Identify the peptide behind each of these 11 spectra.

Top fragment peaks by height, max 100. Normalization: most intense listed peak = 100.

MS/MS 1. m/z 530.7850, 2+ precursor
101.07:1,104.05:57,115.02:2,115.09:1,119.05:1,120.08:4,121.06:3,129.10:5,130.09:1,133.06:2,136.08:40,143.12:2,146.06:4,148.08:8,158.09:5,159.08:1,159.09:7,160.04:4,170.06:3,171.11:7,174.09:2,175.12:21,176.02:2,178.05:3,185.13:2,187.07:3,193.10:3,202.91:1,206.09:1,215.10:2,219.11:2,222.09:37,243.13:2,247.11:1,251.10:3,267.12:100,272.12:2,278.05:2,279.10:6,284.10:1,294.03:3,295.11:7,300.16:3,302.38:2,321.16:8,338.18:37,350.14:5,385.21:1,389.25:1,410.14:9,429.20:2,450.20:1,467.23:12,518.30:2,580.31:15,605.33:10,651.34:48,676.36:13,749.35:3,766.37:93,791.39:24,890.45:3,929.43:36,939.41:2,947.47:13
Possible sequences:
* LGVDASEITR (confidence 0.90)
Modified residues: none
Formula: C44H77N13O17
Cleavages seen: 8 of 9
Fragment annotation: a2+ 143.12; y1-NH3+ 158.09; b2+ 171.11; y1+ 175.12; b4+ 385.21; y3+ 389.25; y4+ 518.30; y5+ 605.33; y6+ 676.36; y7+ 791.39; y8+ 890.45; y9+ 947.47

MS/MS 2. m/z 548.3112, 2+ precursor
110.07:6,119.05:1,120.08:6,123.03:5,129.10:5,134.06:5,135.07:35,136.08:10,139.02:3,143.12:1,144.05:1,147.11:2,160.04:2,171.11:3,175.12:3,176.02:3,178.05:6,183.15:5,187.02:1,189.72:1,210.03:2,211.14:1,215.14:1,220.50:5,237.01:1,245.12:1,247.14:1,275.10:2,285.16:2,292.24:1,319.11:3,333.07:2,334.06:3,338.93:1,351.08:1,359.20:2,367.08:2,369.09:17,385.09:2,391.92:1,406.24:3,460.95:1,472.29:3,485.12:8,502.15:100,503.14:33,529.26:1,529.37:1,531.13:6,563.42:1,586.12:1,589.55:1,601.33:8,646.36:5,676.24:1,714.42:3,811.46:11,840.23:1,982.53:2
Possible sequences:
* LGNPIELSPR (confidence 0.90)
Modified residues: none
Formula: C48H82N14O15
Cleavages seen: 8 of 9
Fragment annotation: a2+ 143.12; b2+ 171.11; y1+ 175.12; b3+ 285.16; y3+ 359.20; y7++ 406.24; y4+ 472.29; y5+ 601.33; y6+ 714.42; y7+ 811.46; y9+ 982.53

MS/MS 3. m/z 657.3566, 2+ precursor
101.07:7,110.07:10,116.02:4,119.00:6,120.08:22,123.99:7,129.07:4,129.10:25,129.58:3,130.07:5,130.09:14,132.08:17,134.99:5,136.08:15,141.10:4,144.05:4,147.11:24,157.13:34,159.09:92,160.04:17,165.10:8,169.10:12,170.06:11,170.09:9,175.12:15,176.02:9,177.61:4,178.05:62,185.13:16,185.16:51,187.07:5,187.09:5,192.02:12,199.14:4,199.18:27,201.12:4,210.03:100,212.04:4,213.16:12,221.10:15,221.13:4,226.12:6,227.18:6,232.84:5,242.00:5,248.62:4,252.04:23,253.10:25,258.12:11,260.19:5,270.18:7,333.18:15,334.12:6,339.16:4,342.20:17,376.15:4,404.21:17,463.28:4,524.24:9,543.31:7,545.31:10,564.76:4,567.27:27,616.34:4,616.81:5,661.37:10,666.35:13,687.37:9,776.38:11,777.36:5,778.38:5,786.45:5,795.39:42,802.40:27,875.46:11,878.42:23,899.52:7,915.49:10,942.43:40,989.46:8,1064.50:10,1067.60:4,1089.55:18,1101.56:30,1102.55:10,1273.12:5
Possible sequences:
* VIGEIDAAGLAER (confidence 0.90)
Modified residues: none
Formula: C56H96N16O20
Cleavages seen: 8 of 12
Fragment annotation: y1+ 175.12; a2+ 185.16; b2+ 213.16; b3+ 270.18; y5+ 545.31; y6+ 616.34; y7+ 687.37; y8+ 802.40; y9+ 915.49; y11+ 1101.56

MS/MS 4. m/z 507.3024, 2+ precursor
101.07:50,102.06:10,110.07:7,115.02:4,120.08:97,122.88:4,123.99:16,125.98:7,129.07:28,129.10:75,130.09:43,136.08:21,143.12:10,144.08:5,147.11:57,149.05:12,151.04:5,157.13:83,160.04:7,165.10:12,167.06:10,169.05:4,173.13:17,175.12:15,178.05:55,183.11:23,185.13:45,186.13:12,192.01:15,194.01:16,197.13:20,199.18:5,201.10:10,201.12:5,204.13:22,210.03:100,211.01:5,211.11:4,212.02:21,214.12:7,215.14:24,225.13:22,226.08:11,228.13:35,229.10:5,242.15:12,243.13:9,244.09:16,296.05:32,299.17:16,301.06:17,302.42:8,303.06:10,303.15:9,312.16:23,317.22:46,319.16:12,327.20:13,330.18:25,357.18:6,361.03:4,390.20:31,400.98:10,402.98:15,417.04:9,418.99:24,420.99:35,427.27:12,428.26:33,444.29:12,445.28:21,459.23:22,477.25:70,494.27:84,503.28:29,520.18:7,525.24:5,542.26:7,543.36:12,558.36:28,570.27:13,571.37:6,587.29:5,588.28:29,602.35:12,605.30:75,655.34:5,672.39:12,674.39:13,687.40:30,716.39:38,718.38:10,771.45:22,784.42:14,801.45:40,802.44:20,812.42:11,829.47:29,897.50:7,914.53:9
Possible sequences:
* ALLNVIADGK (confidence 0.99)
Modified residues: none
Formula: C45H80N12O14
Cleavages seen: 8 of 9
Fragment annotation: y1-H2O+ 129.10; y1-NH3+ 130.09; y1+ 147.11; a2+ 157.13; b2+ 185.13; y2-H2O+ 186.13; y2+ 204.13; y3+ 319.16; y4+ 390.20; y5+ 503.28; y6+ 602.35; y7+ 716.39

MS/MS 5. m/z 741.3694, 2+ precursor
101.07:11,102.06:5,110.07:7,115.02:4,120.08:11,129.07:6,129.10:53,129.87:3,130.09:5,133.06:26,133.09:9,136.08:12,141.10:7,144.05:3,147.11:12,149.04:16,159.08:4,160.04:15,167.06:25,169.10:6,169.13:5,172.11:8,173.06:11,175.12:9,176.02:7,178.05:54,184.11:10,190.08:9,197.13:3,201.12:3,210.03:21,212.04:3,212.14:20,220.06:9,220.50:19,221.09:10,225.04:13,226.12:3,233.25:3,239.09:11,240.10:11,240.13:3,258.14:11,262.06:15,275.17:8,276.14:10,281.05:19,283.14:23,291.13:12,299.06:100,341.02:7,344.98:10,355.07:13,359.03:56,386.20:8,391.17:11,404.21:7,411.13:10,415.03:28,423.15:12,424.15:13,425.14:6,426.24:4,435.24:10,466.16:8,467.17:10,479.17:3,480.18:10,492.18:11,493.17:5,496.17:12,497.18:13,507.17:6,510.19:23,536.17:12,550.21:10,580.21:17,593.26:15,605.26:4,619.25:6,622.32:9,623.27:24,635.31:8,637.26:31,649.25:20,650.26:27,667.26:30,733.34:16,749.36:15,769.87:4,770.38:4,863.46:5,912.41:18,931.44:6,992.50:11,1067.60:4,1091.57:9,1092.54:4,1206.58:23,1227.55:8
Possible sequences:
* M[+15.9949]KDVELQAFEQK (confidence 0.90)
Modified residues: oxidation on M1
Formula: C64H104N16O22S
Cleavages seen: 9 of 11
Fragment annotation: immonium Q 101.07; immonium E 102.06; immonium F 120.08; y1-H2O+ 129.10; y1-NH3+ 130.09; y1+ 147.11; b2-CH4SO+ 212.14; y2-NH3+ 258.14; y2+ 275.17; b2+ 276.14; y3-H2O+ 386.20; b3+ 391.17; y3+ 404.21; y5+ 622.32; y7+ 863.46; b8+ 931.44; y8+ 992.50; y9+ 1091.57; y10+ 1206.58

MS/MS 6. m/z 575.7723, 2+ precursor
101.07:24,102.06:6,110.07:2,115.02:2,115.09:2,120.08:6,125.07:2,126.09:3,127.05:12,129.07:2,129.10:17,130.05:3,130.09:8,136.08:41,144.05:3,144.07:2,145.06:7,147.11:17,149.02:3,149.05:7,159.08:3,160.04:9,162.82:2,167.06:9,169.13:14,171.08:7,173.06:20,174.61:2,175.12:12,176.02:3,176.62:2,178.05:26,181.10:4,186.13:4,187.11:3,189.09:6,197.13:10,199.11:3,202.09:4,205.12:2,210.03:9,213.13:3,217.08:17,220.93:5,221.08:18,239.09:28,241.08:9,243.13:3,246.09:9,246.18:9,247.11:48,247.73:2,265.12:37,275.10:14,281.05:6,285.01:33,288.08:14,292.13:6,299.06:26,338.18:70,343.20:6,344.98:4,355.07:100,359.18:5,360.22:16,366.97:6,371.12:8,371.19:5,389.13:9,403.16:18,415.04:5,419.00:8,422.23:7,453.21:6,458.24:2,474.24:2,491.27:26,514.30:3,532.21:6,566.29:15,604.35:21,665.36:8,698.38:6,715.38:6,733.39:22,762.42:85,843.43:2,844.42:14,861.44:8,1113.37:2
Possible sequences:
* GDDTPVLDYR (confidence 0.99)
Modified residues: none
Formula: C49H75N13O19
Cleavages seen: 8 of 9
Fragment annotation: immonium Y 136.08; a2+ 145.06; b2+ 173.06; y1+ 175.12; b3+ 288.08; y2+ 338.18; b4-H2O+ 371.12; b4+ 389.13; y3+ 453.21; y4+ 566.29; y5+ 665.36; y6+ 762.42

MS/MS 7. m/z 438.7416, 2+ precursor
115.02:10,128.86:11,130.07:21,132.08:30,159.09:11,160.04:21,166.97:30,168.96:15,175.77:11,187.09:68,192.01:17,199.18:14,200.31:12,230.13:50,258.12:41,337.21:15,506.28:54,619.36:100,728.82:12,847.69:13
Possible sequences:
* AWLSMLR (confidence 0.90)
Modified residues: none
Formula: C40H65N11O9S
Cleavages seen: 2 of 6
Fragment annotation: immonium W 159.09; a2+ 230.13; b2+ 258.12; y4+ 506.28; y5+ 619.36

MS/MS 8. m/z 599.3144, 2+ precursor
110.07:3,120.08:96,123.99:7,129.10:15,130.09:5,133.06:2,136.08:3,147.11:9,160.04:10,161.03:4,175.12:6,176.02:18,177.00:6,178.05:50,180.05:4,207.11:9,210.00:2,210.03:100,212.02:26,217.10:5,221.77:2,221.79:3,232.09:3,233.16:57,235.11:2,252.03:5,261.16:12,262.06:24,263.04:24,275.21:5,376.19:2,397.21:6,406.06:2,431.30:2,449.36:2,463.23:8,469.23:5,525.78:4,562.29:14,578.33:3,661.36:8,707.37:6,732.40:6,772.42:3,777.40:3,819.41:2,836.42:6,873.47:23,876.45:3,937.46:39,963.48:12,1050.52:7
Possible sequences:
* FLTEEM[+15.9949]GVKK (confidence 0.99)
Modified residues: oxidation on M6
Formula: C53H88N12O17S
Cleavages seen: 8 of 9
Fragment annotation: immonium F 120.08; y1-H2O+ 129.10; y1-NH3+ 130.09; y1+ 147.11; a2+ 233.16; b2+ 261.16; y2+ 275.21; y4+ 431.30; y8++ 469.23; y9++ 525.78; y5+ 578.33; y6+ 707.37; y7-CH4SO+ 772.42; y7+ 836.42; y8-CH4SO+ 873.47; y8+ 937.46

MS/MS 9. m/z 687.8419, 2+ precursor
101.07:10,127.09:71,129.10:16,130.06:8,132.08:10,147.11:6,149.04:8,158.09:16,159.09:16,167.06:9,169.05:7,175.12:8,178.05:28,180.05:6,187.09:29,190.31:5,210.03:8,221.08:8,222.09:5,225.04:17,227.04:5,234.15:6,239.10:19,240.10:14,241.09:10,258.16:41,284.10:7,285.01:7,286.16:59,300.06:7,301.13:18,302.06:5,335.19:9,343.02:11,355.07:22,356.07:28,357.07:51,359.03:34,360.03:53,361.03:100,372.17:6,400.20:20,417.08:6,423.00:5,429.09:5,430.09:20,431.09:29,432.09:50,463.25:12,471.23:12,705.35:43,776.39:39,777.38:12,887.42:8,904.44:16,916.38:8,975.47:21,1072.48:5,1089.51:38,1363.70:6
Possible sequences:
* VWNAQAGNAGATSK (confidence 0.99)
Modified residues: none
Formula: C58H91N19O20
Cleavages seen: 9 of 13
Fragment annotation: immonium Q 101.07; y1-H2O+ 129.10; y1+ 147.11; immonium W 159.09; y2+ 234.15; a2+ 258.16; b2+ 286.16; y3+ 335.19; int. WNA 372.17; b3+ 400.20; y5+ 463.25; b4+ 471.23; y8+ 705.35; y9+ 776.39; y10-NH3+ 887.42; y10+ 904.44; y11+ 975.47; y12+ 1089.51

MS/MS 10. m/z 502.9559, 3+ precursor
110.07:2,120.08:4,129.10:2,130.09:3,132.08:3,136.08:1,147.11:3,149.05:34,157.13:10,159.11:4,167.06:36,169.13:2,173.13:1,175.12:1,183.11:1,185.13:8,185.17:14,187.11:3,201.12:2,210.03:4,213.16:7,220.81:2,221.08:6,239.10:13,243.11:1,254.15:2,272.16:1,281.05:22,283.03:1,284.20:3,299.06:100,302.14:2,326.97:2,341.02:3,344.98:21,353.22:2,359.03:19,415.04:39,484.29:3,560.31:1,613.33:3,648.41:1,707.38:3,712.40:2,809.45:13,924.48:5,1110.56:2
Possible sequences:
* VLALSVDPVESHLK (confidence 0.90)
Modified residues: none
Formula: C68H115N17O21
Cleavages seen: 8 of 13
Fragment annotation: immonium H 110.07; y1-H2O+ 129.10; y1-NH3+ 130.09; y1+ 147.11; a2+ 185.17; b2+ 213.16; b3+ 284.20; y4+ 484.29; y5+ 613.33; y6+ 712.40; y7+ 809.45; y8+ 924.48

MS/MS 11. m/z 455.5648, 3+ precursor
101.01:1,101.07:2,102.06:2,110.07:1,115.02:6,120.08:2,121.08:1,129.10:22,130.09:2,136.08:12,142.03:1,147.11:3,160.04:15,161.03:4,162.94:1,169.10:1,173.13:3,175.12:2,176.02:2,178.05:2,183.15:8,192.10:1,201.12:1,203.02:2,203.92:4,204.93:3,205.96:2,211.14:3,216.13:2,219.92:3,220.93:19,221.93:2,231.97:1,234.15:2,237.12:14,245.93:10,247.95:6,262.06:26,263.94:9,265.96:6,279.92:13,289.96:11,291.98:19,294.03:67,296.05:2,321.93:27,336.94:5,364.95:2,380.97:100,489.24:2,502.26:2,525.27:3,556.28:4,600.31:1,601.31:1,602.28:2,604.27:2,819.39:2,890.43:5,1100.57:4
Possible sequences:
* TYPLASKDEQGR (confidence 0.90)
Modified residues: none
Formula: C58H93N17O21
Cleavages seen: 7 of 11
Fragment annotation: immonium Q 101.07; immonium E 102.06; immonium Y 136.08; y1+ 175.12; a2+ 237.12; y4+ 489.24; y9++ 502.26; y5+ 604.27; y7+ 819.39; y8+ 890.43; y10+ 1100.57

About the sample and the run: Proteolysis was carried out with trypsin. The measurements were made on Orbitrap Fusion. The software merged each recognised isotope cluster into one peak at charge 1.